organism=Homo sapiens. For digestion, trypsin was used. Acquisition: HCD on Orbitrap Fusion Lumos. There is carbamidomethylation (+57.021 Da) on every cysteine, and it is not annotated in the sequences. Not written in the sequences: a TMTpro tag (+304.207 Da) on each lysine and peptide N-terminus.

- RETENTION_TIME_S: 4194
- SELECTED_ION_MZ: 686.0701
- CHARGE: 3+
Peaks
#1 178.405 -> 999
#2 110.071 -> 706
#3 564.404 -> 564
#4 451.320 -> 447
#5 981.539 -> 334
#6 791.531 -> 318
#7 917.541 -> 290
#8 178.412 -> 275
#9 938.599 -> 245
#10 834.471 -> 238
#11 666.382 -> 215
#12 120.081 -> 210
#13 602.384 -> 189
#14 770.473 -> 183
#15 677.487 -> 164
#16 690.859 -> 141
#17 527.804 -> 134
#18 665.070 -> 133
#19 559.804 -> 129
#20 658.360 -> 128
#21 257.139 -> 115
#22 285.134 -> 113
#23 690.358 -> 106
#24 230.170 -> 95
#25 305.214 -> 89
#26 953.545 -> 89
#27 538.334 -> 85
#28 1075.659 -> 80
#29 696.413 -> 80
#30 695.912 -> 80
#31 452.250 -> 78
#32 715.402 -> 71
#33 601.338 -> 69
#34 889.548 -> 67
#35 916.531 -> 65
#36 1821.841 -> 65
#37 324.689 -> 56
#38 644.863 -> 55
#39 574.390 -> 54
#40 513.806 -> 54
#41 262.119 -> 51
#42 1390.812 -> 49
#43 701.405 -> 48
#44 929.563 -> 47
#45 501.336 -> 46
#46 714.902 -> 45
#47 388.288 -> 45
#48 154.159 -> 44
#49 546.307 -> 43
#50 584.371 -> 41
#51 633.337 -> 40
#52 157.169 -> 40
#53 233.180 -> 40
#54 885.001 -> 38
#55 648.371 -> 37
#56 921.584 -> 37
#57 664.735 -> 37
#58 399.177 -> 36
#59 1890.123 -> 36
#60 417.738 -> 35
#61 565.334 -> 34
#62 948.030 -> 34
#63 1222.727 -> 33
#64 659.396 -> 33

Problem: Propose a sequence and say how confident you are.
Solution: M[+15.9949]LTPAFHFNILK (prob. 99%)

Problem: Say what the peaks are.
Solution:
110.071: imm(H)
564.404: y2
451.320: y1
981.539: b6
791.531: y4
917.541: b6-CH4SO
938.599: y5
834.471: b5
666.382: b3
120.081: imm(F)
602.384: b3-CH4SO
770.473: b5-CH4SO
677.487: y3
690.859: b9++ isotope
559.804: b7++
257.139: internal FH-CO
285.134: internal FH
690.358: b9++
305.214: whole tag
953.545: a6
538.334: y6++
1075.659: y6
696.413: y9++ isotope
695.912: y9++
452.250: b1
262.119: internal FN
1390.812: y9
501.336: b2-CH4SO
633.337: b8++
648.371: b3-H2O
664.735: precursor-CH4SO+++
399.177: internal HFN
565.334: b2
1222.727: y7

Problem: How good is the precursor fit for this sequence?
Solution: Theoretical m/z = 686.0685, thus error = +2.3 ppm.